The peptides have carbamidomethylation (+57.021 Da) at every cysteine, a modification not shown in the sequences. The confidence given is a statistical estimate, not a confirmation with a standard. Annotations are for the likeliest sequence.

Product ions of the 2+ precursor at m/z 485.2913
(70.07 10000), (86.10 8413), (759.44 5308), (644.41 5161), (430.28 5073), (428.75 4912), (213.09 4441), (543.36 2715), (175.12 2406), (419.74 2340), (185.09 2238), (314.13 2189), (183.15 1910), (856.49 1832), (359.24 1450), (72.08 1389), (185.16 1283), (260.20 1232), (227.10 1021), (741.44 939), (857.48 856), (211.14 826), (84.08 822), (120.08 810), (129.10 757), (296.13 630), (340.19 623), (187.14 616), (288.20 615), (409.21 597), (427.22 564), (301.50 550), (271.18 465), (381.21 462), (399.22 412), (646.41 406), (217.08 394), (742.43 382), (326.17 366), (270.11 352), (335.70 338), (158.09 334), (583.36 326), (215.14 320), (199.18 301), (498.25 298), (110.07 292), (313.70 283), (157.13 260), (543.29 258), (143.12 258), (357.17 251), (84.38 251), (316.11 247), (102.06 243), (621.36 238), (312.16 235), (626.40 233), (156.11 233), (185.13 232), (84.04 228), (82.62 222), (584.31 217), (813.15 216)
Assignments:
mz,ion
175.12,y1 +R
288.20,y2 +L
359.24,y3 +A
430.28,y4 +A
543.36,y5 +L
644.41,y6 +T
759.44,y7 +D
856.49,y8 +P
428.75,y8^2
211.14,b2 +LP
326.17,b3 +D
427.22,b4 +T
158.09,y1-NH3
271.18,y2-NH3
626.40,y6-H2O
313.70,y6-H2O^2
419.74,y8-H2O^2
409.21,b4-H2O
183.15,a2
399.22,a4
157.13,int LA-CO
185.09,int PD-CO
185.13,int LA
187.14,int TL-CO
213.09,int PD
215.14,int TL
217.08,int DT
296.13,int PDT-H2O
314.13,int PDT
70.07,P immonium
86.10,L/I immonium
Possible identities:
1. LPDTLAALR (prob. 99%)
Calculated monoisotopic mass: 968.5655 Da
Precursor error: +2.6 ppm
Explained intensity: 80%
Measured neutral mass: 968.568 Da
Order taken from the database: none

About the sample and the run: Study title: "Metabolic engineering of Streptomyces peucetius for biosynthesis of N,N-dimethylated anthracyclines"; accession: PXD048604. Sample: Streptomyces peucetius subsp. caesius. The protease here was trypsin. How were the spectra acquired? On Q Exactive HF, using HCD.